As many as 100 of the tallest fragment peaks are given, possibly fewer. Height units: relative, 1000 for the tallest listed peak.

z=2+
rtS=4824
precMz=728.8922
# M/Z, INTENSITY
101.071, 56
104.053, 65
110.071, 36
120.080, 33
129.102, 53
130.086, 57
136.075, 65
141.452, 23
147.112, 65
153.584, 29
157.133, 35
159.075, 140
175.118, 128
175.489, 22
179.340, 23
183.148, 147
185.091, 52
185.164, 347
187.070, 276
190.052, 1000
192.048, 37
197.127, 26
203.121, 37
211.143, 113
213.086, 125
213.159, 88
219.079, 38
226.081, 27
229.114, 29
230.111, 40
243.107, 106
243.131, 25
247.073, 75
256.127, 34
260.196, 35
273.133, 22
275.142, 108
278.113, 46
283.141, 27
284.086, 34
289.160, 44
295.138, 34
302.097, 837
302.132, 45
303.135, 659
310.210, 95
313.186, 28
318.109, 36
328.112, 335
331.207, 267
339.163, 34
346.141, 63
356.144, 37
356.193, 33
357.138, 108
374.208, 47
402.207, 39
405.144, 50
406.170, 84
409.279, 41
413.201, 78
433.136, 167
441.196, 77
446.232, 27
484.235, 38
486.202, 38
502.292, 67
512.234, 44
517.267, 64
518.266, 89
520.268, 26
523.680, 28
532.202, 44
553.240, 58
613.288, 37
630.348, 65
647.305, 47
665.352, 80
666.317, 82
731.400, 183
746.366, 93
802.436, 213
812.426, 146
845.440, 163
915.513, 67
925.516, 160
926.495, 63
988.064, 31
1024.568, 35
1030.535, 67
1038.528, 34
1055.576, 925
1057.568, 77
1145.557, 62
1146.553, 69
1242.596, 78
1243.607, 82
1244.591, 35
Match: (ac)-M(ox)LVPIVVEQTNR
Confidence: very high
Elemental formula: C63H109N17O20S; Monoisotopic mass: 1455.7756 Da; Matched intensity: 35%; Backbone bonds with an ion: 9 of 11; Protein's organism: Nitrospira moscoviensis; Precursor neutral mass: 1455.770 Da; Order not fixed by the main ion series: P4-I5, Q9-T10
Annotated peaks:
101.071	imm Q
104.053	imm M
175.118	y1
190.052	b1
275.142	a2
289.160	y2
303.135	b2
310.210	LVP internal
374.208	a3
402.207	b3
409.279	VPIV internal
518.266	y4
647.305	y5
746.366	y6
845.440	y7
1055.576	y9
Likely also present: DADMVIFYNQIK [z=2] - y1 147.112, b2 187.070, y2 260.196, b3 302.097, b4 433.136, y4 502.292, b5 532.202, y5 665.352, y6 812.426, y8 1024.568

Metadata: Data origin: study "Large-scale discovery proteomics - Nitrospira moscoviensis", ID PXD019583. The sample analysed here came from Nitrospira moscoviensis. Sample conditions: run type: fraction series; strain: M-1; genome: NZ_CP011801.1; material: cells; medium: NOB mineral salts medium with nitrite; setting: membrane bioreactor, steady state; extract: soluble protein fraction, high pH reversed-phase fractionated; fraction: high pH fraction 5. The protein sample was treated with trypsin for digestion. Which instrument? Q Exactive.